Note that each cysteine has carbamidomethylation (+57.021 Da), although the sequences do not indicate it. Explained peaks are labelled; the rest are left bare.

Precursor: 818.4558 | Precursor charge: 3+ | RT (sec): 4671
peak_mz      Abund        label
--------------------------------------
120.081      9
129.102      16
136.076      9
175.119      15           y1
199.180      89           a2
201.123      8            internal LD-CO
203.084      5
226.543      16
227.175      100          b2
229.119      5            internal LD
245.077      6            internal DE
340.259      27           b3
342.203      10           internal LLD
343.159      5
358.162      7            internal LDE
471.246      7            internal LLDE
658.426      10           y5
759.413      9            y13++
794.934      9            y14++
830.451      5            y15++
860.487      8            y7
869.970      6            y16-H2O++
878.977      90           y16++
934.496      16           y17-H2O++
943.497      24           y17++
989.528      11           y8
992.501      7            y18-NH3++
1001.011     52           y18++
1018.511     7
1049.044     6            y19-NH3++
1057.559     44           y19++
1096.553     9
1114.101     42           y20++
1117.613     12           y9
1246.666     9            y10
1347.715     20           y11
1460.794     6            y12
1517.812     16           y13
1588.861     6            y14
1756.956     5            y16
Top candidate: ILLLDEPAAGLTEKESDILKER
Estimated confidence: 99%
Alternatives: none close
Modified residues: none
Matched intensity: 90%
Bond coverage: 16 of 21
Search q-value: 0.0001
Order not fixed by the main ion series: S16-D17, I18-E21

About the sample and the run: This sample is of Fervidobacterium pennivorans DSM 9078 origin. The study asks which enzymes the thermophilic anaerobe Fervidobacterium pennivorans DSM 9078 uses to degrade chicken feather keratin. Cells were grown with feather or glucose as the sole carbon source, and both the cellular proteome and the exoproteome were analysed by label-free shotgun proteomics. Recorded for this sample: strain: DSM 9078; genome: CP003260. Cleavage enzyme: trypsin. The mass spectrometer was Orbitrap Exploris 480.